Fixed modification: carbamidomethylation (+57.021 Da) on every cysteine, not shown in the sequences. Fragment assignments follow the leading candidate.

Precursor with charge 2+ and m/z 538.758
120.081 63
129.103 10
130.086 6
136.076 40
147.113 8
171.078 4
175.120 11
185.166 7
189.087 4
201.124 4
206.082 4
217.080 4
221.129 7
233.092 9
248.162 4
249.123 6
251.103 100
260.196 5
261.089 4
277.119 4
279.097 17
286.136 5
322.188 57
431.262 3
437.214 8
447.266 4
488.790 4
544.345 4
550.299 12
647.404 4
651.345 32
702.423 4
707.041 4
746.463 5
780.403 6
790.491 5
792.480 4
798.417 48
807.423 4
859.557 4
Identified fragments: 175.120 y1 +R, 322.188 y2 +F, 437.214 y3 +D, 550.299 y4 +L, 651.345 y5 +T, 798.417 y6 +F, 279.097 b2 +DY, 780.403 y6-18, 261.089 b2-18, 251.103 a2, 221.129 internal FT-28, 249.123 internal FT, 120.081 imm F, 136.076 imm Y
Suggested sequence: DYFTLDFR
Reliability: 0.99
Modified residues: none
Elemental formula: C51H69N11O15
Monoisotopic mass: 1075.4975 Da
Bonds covered: 6 of 7
Stretches of unproven order: D1-Y2

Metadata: The study characterises S-adenosylmethionine synthetase (PfSAMS) of Plasmodium falciparum with a conditional knockdown and proximity-dependent biotin identification (BioID). Parasite lines expressing PfSAMS fused to GFP-BirA were biotin-labelled, and biotinylated proteins from schizonts or gametocytes were enriched on streptavidin and compared with controls to define the PfSAMS interaction network. The peptides result from digestion with trypsin. Fragmentation by HCD.